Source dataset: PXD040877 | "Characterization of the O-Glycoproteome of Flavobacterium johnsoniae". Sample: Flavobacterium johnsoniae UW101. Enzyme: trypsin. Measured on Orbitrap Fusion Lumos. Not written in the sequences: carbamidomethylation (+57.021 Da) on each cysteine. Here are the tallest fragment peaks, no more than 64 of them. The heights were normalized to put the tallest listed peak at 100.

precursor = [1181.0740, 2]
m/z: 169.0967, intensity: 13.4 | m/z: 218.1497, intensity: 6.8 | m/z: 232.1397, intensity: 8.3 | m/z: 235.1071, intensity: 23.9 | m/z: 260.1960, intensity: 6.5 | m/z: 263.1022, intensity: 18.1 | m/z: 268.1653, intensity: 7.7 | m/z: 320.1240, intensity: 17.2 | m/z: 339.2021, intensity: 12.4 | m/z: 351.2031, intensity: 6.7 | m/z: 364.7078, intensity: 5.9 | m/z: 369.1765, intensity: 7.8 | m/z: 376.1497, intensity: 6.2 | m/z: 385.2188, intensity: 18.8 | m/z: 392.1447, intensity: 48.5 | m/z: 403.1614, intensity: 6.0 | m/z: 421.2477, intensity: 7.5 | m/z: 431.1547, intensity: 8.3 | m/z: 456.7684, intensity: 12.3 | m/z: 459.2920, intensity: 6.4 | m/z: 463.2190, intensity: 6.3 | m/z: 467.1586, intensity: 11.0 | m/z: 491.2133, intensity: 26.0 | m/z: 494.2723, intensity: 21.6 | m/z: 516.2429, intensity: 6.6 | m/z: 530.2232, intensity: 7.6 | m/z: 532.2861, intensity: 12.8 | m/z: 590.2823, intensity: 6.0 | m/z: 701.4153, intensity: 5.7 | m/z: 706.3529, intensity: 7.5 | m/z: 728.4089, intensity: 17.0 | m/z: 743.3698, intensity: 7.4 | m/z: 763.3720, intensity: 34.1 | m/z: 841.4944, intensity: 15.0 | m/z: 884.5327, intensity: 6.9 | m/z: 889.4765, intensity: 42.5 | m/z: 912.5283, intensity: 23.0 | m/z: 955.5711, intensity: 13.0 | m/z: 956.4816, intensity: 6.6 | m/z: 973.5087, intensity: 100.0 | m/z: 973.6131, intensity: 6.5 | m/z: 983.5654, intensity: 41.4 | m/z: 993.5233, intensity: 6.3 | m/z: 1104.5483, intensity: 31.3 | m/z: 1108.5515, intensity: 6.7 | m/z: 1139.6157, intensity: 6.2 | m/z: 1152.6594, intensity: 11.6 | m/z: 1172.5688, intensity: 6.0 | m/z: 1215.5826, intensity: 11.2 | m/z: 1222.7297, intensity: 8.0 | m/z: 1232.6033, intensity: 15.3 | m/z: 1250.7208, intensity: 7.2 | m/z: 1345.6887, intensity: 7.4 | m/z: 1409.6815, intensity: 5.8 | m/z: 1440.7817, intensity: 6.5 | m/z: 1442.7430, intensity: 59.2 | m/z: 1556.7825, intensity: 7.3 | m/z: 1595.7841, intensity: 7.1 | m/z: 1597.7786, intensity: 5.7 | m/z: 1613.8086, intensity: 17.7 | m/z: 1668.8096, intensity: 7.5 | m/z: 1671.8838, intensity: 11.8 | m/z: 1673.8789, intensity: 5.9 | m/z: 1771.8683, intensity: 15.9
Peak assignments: 232.14 (y2), 235.11 (a2), 263.10 (b2), 268.17 (internal PIG), 339.20 (internal PIQ), 369.18 (internal GPDV), 392.14 (b3), 463.22 (a4), 491.21 (b4), 494.27 (y4), 590.28 (b5), 706.35 (y6), 763.37 (y7), 956.48 (y9-NH3), 973.51 (y9), 1104.55 (y10), 1172.57 (parent-NH3^2+), 1215.58 (y11-NH3), 1232.60 (y11), 1345.69 (y12), 1442.74 (y13), 1556.78 (y14), 1595.78 (y15-H2O), 1613.81 (y15), 1771.87 (y17)
Candidates:
1. [Acetyl]-GYEVVGTGNPIQMPIGPDVYGR	0.85
PTMs: acetylation on the N-terminus | Chemical formula: C105H161N27O33S | Theoretical neutral mass: 2360.1471 Da | Mass error: -5.8 ppm | Bonds covered: 15 of 21 | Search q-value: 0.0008 | From protein: ATP synthase subunit beta (atpD, A5FLS1) | Residues: 71-92 | Order taken from the database: G1-Y2, G6-T7, P14-I15, P17-D18, V19-Y20, G21-R22